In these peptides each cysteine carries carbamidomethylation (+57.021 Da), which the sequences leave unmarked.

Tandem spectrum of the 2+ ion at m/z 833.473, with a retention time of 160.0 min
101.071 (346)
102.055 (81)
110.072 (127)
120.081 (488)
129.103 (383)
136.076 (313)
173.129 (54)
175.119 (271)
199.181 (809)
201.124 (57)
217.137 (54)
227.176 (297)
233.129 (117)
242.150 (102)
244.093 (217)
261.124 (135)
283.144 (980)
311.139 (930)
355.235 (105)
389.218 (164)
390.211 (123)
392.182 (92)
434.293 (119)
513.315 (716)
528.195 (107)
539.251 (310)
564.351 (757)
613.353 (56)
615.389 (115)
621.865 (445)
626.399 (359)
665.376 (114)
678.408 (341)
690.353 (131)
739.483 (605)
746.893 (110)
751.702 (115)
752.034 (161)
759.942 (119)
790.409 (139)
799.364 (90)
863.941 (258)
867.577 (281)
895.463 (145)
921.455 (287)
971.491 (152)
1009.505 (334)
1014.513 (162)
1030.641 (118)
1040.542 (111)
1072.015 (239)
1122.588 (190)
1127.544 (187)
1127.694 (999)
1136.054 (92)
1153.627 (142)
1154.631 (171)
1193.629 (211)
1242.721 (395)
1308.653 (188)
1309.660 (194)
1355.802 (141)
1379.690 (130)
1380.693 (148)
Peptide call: FYIDPYKLLPLQR (99%)
Mods: none
Formula: C82H124N18O19
Matched intensity: 70%
Peak identities:
mz,ion
101.07,immonium Q
120.08,immonium F
136.08,immonium Y
175.12,y1+
199.18,internal LL-CO
227.18,internal LL
233.13,internal PY-CO
242.15,internal LQ
261.12,internal PY
283.14,a2+
311.14,b2+
389.22,internal PYK
392.18,internal YID
434.29,y7++
513.32,y4+
539.25,b4+
564.35,y9++
613.35,y10-NH3++
615.39,internal PYKLL
621.87,y10++
626.40,y5+
678.41,y11++
739.48,y6+
759.94,y12++
799.36,b6+
867.58,y7+
1030.64,y8+
1040.54,b8+
1127.69,y9+
1153.63,b9+
1154.63,b9+ iso1
1242.72,y10+
1355.80,y11+

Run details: Biological source: Homo sapiens. Experimental condition: strain: K562; material: cytoplasmic fraction; extract: total protein; method: nanoLC-MS/MS Q Exactive Plus, data-dependent. Digestion protease: trypsin. Frag. method: HCD.